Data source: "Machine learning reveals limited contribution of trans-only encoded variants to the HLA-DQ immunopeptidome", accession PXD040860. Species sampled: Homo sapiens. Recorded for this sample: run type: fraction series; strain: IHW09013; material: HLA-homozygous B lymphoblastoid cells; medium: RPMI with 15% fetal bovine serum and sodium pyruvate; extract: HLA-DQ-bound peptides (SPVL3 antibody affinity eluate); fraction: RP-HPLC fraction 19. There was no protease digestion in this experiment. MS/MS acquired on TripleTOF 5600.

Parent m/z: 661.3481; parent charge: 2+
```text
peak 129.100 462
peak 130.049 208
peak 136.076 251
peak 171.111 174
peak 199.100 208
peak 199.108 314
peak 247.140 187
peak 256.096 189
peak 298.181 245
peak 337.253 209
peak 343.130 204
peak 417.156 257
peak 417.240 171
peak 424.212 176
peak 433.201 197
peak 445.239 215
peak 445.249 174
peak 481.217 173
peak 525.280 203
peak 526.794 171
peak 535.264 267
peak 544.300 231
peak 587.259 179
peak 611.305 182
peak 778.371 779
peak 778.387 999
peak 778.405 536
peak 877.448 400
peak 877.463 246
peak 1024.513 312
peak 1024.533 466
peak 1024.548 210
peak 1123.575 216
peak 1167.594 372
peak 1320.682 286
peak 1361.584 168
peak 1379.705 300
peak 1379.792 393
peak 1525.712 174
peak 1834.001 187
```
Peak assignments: 129.100: y1-H2O, 136.076: imm Y, 171.111: a2, 199.108: b2, 298.181: b3, 424.212: y4, 445.249: b4, 535.264: y5-NH3, 544.300: b5, 778.371: y7, 877.448: y8, 1024.513: y9, 1123.575: y10
Peptide call: TPVFVPEQGGYK - 90%
Mods: none
Error: +7.7 ppm
Matched intensity: 35%
Cleavages seen: 5 of 11
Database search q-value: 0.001